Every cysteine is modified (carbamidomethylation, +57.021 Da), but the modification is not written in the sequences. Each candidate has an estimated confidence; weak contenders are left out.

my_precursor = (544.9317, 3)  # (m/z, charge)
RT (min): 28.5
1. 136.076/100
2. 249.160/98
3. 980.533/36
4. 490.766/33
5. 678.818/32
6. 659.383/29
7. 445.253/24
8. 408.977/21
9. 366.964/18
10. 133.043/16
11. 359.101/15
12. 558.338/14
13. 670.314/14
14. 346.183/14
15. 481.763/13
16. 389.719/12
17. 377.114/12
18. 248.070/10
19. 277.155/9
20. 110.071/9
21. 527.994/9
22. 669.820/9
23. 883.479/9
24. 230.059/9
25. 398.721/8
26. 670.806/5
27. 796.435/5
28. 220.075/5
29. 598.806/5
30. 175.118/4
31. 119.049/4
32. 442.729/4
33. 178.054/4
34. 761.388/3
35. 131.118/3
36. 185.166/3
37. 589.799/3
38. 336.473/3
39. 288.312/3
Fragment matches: 110.071 immonium H, 133.043 immonium C(cam), 136.076 immonium Y, 175.118 y1, 220.075 internal-CS-28, 230.059 internal-CS-18, 248.070 internal-CS, 249.160 a2, 277.155 b2, 346.183 y3, 359.101 internal-CSE-18, 377.114 internal-CSE, 389.719 y7-18(2+), 398.721 y7(2+), 445.253 y4, 481.763 y9-18(2+), 490.766 y9(2+), 558.338 y5, 589.799 y11-18(2+), 598.806 y11(2+), 659.383 y6, 669.820 y12-18(2+), 670.314 y12-17(2+), 678.818 y12(2+), 796.435 y7, 883.479 y8, 980.533 y9
Peptide call: YICSEPSHTIVGNR
Certainty: 99%
Lower-ranked matches: none in contention
Modifications: only the fixed ones
Formula: C69H109N21O23S
Precursor mass error: +0.4 ppm
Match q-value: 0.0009
Measured neutral mass: 1631.773 Da
Residues whose order the peaks leave open: Y1-I2, S4-E5, G12-N13

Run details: Sample conditions: organism: Medusavirus; material: purified virus particles; extract: whole virion proteins, tryptic digest; genome: AP018495. Digestion: trypsin. Measurements were performed with Q Exactive Plus as the instrument.